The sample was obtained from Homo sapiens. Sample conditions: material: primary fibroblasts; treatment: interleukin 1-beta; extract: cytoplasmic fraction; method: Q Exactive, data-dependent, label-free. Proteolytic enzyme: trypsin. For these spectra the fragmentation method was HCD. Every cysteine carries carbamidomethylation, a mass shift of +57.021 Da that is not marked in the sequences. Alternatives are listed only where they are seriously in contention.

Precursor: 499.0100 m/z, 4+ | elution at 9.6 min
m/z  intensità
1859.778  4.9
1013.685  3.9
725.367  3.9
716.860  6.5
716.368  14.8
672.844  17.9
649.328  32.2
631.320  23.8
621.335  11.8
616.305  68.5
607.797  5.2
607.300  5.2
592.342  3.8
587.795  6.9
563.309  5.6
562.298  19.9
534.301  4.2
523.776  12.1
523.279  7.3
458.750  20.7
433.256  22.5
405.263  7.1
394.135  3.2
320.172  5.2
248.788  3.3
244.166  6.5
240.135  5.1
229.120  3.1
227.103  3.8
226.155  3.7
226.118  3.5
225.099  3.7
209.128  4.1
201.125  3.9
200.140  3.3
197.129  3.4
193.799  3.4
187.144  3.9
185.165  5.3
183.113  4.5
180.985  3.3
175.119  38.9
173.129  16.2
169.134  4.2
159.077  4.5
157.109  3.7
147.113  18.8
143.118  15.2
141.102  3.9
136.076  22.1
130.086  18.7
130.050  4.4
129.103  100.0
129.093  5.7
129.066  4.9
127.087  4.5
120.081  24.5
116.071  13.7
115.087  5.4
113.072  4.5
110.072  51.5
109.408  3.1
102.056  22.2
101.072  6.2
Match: RYLESLGEEQRKEAER, very strong, 99%
Cleavages seen: 9 of 15
From protein: Nucleobindin-1 (NUCB1, Q02818)
Protein positions: 189-204
Species: Homo sapiens
Precursor neutral mass: 1992.011 Da
Order taken from the database: R1-Y2, Q10-E15
Identified fragments:
y1 175.119
y7 2+ 458.750
y8 2+ 523.279
y9 2+ 587.795
y10 2+ 616.305
y11 2+ 672.844
y12 2+ 716.368
b2 320.172
b3 433.256
b4 562.298
b5 649.328
y1-H2O 157.109
y10-H2O 2+ 607.300
y10-NH3 2+ 607.797
b5-H2O 631.320
a3 405.263
a4 534.301
a5 621.335
int. SL-CO 173.129
int. SL-H2O 183.113
int. SL 201.125
imm. Q 101.072
imm. E 102.056
imm. Y 136.076